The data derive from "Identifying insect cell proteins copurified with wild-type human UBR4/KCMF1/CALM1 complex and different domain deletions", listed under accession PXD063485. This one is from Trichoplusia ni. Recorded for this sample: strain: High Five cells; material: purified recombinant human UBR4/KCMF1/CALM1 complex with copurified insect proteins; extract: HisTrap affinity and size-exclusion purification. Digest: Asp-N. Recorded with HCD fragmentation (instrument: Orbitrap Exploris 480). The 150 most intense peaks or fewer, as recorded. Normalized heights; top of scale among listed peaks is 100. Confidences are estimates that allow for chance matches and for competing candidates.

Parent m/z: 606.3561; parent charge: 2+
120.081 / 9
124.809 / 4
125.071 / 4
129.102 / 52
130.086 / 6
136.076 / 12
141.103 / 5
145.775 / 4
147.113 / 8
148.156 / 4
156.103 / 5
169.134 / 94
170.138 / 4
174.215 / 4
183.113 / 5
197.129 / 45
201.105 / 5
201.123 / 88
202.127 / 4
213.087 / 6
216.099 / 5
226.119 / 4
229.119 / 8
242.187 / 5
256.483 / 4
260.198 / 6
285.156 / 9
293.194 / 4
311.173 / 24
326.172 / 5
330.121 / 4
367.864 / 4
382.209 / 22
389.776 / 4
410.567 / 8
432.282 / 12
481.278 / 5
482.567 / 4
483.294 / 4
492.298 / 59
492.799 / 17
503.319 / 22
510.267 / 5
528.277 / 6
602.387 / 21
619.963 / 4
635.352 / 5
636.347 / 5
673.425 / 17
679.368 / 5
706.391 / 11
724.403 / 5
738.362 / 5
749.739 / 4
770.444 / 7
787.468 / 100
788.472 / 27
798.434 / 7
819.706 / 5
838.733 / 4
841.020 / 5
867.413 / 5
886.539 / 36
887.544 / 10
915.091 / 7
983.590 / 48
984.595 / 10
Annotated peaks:
ion	m/z
y(1)	147.113
y(2)	260.198
y(4)	432.282
y(5)	503.319
y(6)	602.387
y(7)	673.425
y(8)	787.468
y(9)	886.539
y(10)	983.590
y(10)²⁺	492.298
b(2)	229.119
b(3)	326.172
y(1)-H2O	129.102
y(1)-NH3	130.086
y(2)-H2O	242.187
y(8)-NH3	770.444
y(10)-H2O²⁺	483.294
a(2)	201.123
int(PV-CO)	169.134
int(PV)	197.129
int(VNA)	285.156
int(PVN)	311.173
int(PVNA)	382.209
int(PVNAV)	481.278
int(PV-CO)+i	170.138
a(2)+i	202.127
y(10)²⁺+i	492.799
y(8)+i	788.472
y(9)+i	887.544
y(10)+i	984.595
Call: DIPVNAVATALK - 0.99
Mods: none
Formula: C54H94N14O17
Precursor error: +4.5 ppm
Bonds covered: 9 of 11
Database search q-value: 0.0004
From protein: Rho GTPase-activating protein 190 isoform X1 (LOC113498072, A0A7E5VZJ4)
Organism: Trichoplusia ni